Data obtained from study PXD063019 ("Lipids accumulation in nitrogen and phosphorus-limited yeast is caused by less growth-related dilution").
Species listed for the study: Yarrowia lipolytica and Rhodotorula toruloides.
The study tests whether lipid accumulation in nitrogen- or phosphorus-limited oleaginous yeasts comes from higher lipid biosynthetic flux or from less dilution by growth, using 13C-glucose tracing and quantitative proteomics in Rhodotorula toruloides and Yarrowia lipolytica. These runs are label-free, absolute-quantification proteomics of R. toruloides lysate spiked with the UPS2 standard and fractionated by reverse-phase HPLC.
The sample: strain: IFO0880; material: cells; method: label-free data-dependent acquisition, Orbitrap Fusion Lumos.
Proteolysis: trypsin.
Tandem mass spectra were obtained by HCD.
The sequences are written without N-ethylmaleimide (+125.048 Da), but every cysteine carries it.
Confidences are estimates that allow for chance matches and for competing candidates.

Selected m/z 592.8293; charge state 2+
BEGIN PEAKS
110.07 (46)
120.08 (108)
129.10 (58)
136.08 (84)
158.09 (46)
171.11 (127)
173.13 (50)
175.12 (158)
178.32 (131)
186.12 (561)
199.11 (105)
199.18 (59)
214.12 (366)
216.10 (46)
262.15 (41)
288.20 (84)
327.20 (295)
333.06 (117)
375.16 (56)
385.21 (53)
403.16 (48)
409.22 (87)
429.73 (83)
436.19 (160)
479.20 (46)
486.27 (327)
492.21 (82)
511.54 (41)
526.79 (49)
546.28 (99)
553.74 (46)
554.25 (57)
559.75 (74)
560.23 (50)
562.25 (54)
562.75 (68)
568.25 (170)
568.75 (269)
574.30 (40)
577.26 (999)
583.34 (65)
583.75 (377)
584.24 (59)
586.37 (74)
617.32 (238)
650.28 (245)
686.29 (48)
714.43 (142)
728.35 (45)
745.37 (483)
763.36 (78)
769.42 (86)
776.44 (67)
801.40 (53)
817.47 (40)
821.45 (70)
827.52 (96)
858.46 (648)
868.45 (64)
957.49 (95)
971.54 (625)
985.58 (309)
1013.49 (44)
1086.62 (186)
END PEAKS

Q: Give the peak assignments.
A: 175.12 y1 +R, 409.22 y3 +FS, 546.28 y4 +H, 617.32 y5 +A, 745.37 y6 +Q, 858.46 y7 +L, 429.73 y7^2+, 971.54 y8 +L, 486.27 y8^2+, 214.12 b2 +NV, 327.20 b3 +L, 776.44 b7, 158.09 y1-17, 728.35 y6-17, 186.12 a2, 110.07 immonium H, 120.08 immonium F

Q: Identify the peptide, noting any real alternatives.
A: NVLLQAHFSR (firm)

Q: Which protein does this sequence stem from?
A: RNA helicase (AAT19DRAFT_11595, A0A2S9ZW09, Rhodotorula toruloides), residues 1940 to 1949 (not unique: other genes encoding it, 4).

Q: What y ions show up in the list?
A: y1, y3, y4, y5, y6, y7 and y8.

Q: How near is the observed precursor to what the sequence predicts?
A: Compared with the calculated m/z (592.8304), the error amounts to -1.8 ppm.